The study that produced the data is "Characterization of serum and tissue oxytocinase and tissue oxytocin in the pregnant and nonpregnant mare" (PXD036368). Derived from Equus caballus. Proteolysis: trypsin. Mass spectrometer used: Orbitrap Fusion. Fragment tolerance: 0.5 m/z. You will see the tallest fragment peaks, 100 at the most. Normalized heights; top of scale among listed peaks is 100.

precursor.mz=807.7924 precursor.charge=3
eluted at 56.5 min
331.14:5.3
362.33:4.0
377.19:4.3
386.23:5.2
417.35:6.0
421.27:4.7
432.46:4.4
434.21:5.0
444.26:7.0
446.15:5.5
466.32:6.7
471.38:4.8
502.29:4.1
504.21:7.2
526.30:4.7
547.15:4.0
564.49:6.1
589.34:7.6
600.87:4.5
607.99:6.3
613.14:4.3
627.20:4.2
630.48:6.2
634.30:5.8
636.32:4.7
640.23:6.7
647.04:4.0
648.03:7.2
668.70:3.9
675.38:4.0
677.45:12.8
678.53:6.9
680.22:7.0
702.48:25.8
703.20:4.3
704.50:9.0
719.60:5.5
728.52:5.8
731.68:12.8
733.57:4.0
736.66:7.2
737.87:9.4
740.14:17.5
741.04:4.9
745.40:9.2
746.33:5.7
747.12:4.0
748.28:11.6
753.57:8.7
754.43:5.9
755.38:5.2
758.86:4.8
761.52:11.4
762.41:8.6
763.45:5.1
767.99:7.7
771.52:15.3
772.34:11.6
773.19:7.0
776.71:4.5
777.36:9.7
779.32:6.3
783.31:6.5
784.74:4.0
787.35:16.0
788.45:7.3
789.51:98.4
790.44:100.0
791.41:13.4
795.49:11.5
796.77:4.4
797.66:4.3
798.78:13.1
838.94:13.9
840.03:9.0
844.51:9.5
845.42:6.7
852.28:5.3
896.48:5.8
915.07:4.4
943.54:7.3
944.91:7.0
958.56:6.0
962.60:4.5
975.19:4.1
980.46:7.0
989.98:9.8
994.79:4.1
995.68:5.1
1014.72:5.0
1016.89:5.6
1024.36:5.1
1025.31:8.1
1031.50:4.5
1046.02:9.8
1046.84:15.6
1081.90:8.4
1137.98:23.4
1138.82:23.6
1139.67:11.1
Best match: TKVHAELADVLTEAVVDSVLAIK
Probability correct: 0.99
Lower-ranked matches: -
Mods: none | Formula: C108H185N27O35 | Theoretical neutral mass: 2420.3526 Da
Assignments: 331.14 (y3), 444.26 (y4), 466.32 (b4), 630.48 (y6), 704.50 (b13 2+), 731.68 (y21 3+ or b14-NH3 2+), 740.14 (b14 2+), 745.40 (y7), 746.33 (y7 iso1), 761.52 (b7-H2O), 789.51 (b15 2+), 838.94 (b16 2+), 844.51 (y8), 943.54 (y9), 989.98 (b19 2+), 1014.72 (y10), 1046.02 (b20 2+), 1081.90 (b21 2+), 1137.98 (b22 2+)